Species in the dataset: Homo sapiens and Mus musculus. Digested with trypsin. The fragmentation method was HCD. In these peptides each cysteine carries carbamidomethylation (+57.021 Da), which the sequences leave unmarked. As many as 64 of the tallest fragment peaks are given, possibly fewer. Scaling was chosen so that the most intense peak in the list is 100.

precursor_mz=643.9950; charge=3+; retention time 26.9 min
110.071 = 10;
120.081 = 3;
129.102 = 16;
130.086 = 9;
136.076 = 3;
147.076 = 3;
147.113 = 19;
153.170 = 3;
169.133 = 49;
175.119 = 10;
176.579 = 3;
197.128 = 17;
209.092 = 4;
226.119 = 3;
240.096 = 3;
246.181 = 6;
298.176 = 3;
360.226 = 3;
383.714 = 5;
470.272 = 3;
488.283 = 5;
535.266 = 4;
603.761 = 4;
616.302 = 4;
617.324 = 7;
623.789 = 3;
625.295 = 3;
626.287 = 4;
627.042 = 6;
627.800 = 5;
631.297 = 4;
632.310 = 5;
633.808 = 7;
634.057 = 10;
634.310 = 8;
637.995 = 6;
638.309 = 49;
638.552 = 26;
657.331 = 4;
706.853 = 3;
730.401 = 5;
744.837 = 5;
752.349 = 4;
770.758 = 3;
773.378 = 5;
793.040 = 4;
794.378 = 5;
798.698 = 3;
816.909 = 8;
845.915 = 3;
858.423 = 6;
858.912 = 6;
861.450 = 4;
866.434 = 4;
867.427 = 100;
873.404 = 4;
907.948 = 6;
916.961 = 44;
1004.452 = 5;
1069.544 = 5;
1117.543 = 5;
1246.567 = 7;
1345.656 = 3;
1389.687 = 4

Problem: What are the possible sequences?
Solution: PVTSRPQSSEMLEQNVK
Reliability: 99%

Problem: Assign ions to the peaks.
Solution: y1-18 = 129.102 | y1-17 = 130.086 | y1 = 147.113 | a2 = 169.133 | b2 = 197.128 | PQ internal = 226.119 | y2 = 246.181 | b3 = 298.176 | y3 = 360.226 | b7^2+ = 383.714 | y4-18 = 470.272 | y4 = 488.283 | b10^2+ = 535.266 | y5 = 617.324 | prec-18^3+ = 637.995 | b12^2+ = 657.331 | y6 = 730.401 | y13^2+ = 773.378 | y14^2+ = 816.909 | y15-18^2+ = 858.423 | y15-17^2+ = 858.912 | y7 = 861.450 | y15^2+ = 867.427 | y16-18^2+ = 907.948 | y16^2+ = 916.961

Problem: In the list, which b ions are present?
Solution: b2, b3, b7, b10 and b12.

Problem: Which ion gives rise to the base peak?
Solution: Identity of m/z 867.427: y15^2+ - the last 15 residues (TSRPQSSEMLEQNVK), charge 2+.

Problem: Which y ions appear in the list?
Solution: y1, y2, y3, y4, y5, y6, y7, y13, y14, y15 and y16.

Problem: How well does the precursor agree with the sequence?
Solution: Against the calculated m/z of 643.9948, the error is +0.3 ppm.